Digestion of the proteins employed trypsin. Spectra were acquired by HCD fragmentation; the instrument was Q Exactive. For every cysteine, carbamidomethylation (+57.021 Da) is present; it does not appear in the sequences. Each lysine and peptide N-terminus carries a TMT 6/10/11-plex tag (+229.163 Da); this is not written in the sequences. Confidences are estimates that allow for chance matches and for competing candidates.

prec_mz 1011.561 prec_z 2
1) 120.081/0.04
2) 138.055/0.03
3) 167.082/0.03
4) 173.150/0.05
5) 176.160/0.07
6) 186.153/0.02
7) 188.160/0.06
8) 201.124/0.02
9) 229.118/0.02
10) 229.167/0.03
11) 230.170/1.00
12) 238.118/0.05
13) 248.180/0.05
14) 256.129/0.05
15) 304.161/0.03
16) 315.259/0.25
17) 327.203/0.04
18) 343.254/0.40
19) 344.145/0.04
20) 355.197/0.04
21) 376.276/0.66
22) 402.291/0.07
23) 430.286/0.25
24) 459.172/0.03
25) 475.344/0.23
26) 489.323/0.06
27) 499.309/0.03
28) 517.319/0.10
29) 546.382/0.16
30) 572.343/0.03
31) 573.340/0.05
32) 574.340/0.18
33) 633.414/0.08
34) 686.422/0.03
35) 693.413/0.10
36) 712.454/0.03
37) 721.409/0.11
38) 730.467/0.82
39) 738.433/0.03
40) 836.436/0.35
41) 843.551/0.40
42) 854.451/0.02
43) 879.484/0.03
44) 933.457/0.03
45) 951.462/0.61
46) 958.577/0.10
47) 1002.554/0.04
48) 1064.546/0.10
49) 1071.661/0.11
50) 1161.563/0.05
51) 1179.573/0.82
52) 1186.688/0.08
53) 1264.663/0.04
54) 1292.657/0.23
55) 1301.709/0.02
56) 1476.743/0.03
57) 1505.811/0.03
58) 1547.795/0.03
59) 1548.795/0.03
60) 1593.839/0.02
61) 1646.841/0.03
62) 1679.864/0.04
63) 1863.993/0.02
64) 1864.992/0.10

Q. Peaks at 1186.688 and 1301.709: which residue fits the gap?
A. Subtraction gives 115.021, which matches the residue mass of aspartate (D) (115.027).

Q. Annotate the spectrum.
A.
- Imm-F, 120.081
- DI-CO internal, 201.124
- DI internal, 229.118
- intact tag, 230.170
- PSA-H2O internal, 238.118
- PSA internal, 256.129
- a(1), 315.259
- b(1), 343.254
- DDI internal, 344.145
- PSAV internal, 355.197
- y(1), 376.276
- a(2), 402.291
- b(2), 430.286
- DDID internal, 459.172
- y(2), 475.344
- a(3), 489.323
- b(3)-H2O, 499.309
- b(3), 517.319
- y(3), 546.382
- b(4), 574.340
- y(4), 633.414
- a(5), 693.413
- y(5)-H2O, 712.454
- b(5), 721.409
- y(5), 730.467
- b(6), 836.436
- y(6), 843.551
- b(7)-H2O, 933.457
- b(7), 951.462
- y(7), 958.577
- parent-H2O 2+, 1002.554
- b(8), 1064.546
- y(8), 1071.661
- b(9)-H2O, 1161.563
- b(9), 1179.573
- y(9), 1186.688
- a(10), 1264.663
- b(10), 1292.657
- y(10), 1301.709
- b(12), 1476.743
- y(12), 1505.811
- b(14), 1646.841
- y(14), 1679.864

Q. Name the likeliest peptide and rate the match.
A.
1) LSSGFDDIDLPSAVK [99%]

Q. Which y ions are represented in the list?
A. y1, y2, y3, y4, y5, y6, y7, y8, y9, y10, y12 and y14.

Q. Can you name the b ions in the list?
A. b1, b2, b3, b4, b5, b6, b7, b8, b9, b10, b12 and b14.

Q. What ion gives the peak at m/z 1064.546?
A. The signal at m/z 1064.546 corresponds to b(8), namely the first 8 residues (LSSGFDDI), charge 1+.

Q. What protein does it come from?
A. Plakophilin-3 (PKP3, Q9Y446), residues 312 to 326.